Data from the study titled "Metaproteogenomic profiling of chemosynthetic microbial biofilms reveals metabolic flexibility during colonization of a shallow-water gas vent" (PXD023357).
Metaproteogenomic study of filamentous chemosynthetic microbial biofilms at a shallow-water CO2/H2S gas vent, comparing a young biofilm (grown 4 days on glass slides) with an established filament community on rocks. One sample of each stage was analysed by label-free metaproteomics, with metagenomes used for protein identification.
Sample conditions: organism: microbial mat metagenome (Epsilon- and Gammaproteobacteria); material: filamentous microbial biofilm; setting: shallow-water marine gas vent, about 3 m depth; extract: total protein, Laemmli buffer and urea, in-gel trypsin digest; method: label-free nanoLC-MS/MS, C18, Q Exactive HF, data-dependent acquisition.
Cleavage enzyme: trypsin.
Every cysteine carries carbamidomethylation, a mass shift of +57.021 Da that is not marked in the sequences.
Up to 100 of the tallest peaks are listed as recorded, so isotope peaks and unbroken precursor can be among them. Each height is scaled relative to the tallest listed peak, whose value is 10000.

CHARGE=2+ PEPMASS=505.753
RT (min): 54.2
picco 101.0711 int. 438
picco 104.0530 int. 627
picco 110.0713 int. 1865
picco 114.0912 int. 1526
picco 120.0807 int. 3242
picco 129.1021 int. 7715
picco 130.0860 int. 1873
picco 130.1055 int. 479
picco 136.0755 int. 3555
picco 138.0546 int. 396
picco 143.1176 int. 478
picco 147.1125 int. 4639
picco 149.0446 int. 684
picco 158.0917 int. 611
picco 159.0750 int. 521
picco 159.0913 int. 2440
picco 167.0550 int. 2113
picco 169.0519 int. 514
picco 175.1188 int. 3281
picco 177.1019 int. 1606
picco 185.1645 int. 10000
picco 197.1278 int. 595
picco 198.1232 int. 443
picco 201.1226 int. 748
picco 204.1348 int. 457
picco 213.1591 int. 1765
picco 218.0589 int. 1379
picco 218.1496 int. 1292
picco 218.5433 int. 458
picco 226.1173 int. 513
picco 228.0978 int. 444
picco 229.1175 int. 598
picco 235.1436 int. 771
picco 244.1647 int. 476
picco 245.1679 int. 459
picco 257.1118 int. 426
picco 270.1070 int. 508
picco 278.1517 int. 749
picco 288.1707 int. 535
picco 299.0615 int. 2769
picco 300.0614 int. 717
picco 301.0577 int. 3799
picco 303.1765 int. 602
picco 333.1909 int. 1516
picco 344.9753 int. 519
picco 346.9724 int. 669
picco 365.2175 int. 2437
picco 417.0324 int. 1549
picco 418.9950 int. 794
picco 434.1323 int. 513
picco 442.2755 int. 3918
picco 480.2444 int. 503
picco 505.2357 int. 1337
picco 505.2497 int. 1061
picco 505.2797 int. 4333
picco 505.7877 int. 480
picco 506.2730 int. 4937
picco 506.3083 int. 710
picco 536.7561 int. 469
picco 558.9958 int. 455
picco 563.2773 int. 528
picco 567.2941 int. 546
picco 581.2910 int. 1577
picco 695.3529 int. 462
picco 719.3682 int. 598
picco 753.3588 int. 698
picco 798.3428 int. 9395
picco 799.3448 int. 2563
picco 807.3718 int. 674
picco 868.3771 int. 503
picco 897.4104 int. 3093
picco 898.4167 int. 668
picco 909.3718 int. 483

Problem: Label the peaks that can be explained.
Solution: a2 (185.16), y7 (798.34), y1-H2O (129.10), y1 (147.11), immonium F (120.08), y8 (897.41), y7 isotope (799.34), y3 (365.22), y1-NH3 (130.09), b2 (213.16), y5 (581.29), internal GC (218.06), y2 (218.15), y2-NH3 (201.12), y8 isotope (898.42), y5-H2O (563.28), internal GCTD (434.13), y4 (480.24), y1-H2O isotope (130.11)

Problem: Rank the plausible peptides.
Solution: IVGCTDFAK
Confidence in the match: 0.99

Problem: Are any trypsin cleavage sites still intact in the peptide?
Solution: No, none.

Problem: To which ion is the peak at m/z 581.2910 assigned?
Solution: m/z 581.2910: y5, the last 5 residues (TDFAK), charge 1+.

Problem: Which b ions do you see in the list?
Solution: b2.

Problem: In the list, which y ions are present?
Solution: y1, y2, y3, y4, y5, y7 and y8.